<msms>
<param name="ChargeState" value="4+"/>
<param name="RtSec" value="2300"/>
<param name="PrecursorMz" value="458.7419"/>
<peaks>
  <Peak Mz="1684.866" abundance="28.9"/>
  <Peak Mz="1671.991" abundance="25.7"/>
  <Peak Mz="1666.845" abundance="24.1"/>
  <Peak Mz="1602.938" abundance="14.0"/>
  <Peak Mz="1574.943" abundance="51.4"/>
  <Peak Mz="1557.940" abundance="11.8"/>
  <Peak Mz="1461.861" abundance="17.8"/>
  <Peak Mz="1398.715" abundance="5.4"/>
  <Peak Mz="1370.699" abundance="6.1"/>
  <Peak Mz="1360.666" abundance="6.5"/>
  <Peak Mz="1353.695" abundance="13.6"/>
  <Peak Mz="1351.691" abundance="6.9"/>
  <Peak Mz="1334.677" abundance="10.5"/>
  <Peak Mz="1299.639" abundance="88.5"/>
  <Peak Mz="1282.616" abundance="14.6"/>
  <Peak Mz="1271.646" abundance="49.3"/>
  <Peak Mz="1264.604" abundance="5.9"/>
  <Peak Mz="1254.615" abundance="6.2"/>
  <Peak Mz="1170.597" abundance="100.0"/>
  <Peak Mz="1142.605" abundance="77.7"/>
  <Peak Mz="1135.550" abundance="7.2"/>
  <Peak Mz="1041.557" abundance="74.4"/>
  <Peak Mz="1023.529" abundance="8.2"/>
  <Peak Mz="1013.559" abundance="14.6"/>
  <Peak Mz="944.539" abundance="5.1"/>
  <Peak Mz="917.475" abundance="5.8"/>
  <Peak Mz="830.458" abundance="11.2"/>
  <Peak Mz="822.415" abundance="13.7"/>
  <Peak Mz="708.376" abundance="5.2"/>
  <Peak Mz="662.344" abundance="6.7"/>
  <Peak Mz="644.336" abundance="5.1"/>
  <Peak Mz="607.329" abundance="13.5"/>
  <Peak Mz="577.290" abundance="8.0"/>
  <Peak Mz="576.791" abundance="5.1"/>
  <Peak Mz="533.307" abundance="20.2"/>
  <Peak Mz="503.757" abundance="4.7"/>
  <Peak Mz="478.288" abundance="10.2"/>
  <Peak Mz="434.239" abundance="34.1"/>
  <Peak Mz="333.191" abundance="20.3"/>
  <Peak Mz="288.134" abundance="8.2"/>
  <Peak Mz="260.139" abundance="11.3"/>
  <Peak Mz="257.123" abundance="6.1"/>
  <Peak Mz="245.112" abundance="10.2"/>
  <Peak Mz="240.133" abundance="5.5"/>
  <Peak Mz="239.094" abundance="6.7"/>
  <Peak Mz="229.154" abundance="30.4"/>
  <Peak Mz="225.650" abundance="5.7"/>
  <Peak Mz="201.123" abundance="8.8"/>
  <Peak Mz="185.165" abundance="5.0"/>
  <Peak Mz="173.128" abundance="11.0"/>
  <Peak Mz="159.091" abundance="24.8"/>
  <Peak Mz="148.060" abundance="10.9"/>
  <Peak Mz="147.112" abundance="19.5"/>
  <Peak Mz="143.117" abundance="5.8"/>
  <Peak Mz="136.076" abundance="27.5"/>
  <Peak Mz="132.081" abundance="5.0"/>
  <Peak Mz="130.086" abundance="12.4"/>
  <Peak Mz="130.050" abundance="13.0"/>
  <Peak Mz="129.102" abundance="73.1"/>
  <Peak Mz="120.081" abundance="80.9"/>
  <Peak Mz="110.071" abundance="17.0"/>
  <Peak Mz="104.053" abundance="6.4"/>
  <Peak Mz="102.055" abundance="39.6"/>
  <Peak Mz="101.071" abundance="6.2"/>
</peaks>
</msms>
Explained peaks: 1170.597 b9; 1299.639 b10; 120.081 imm F; 1142.605 a9; 1041.557 b8; 129.102 y1-H2O; 1271.646 a10; 102.055 imm E; 434.239 y3; 1684.866 y13; 159.091 imm W; 1666.845 y13-H2O; 333.191 y2; 533.307 y4; 147.112 y1; 1282.616 b10-NH3; 1013.559 a8; 130.086 y1-NH3; 260.139 int. TW-CO; 830.458 b6; 173.128 int. VT-CO; 201.123 int. VT; 288.134 int. TW; 577.290 b9-NH3^2+; 662.344 y5; 101.071 imm Q; 1398.715 b11; 576.791 b9-H2O^2+; 644.336 y5-H2O
Call: FQRELRPNEEVTWK
Match probability: 0.99
Modified residues: none; Intensity explained: 69%; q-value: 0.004; Stretches of unproven order: Q2-R6, P7-N8

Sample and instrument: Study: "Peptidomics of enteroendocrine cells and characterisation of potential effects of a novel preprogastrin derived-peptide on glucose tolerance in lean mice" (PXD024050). The sample derives from Mus musculus. Peptides analyzed as is, no protease digest. Acquisition instrument: Q Exactive.